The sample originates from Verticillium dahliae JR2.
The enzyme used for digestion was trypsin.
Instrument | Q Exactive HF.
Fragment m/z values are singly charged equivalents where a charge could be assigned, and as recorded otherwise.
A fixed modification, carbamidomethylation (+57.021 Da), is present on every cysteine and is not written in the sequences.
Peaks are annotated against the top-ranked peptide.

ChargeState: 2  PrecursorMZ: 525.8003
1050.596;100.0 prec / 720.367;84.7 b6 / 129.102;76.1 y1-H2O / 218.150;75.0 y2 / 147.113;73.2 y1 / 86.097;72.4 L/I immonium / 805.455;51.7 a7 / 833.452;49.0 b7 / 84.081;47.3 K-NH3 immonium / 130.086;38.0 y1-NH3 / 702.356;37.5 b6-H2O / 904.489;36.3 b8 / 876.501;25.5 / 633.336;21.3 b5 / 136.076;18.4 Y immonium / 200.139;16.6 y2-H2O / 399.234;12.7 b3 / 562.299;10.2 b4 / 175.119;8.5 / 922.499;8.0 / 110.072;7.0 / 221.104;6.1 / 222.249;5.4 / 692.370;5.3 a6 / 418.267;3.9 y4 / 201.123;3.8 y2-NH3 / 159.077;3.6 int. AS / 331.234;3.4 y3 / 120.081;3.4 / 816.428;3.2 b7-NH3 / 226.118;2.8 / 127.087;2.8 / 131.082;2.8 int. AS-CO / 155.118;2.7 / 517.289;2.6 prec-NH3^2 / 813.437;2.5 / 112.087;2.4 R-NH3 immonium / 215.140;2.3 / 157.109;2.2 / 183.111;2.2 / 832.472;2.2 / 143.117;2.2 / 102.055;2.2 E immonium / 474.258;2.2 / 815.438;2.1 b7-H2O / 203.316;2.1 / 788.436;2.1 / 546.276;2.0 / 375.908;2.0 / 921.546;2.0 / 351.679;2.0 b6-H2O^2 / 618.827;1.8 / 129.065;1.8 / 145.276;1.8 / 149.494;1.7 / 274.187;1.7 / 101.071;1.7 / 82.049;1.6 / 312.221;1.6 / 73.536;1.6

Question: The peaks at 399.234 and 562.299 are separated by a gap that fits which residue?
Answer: gap=163.065; residue=tyrosine (Y); residue mass=163.063

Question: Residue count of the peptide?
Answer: 9 residues in total.

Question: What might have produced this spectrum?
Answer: RIEYASIAK (99%)

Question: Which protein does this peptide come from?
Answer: Eukaryotic translation initiation factor 3 subunit M (BJF96_g2009, A0AA44WRJ4), residues 311 to 319 (not unique: other genes encoding it, 1).

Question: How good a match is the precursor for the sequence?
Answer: The error is -0.9 ppm relative to the theoretical m/z of 525.8007.

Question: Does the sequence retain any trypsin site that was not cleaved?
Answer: Cleavage was missed after R1, for a total of 1.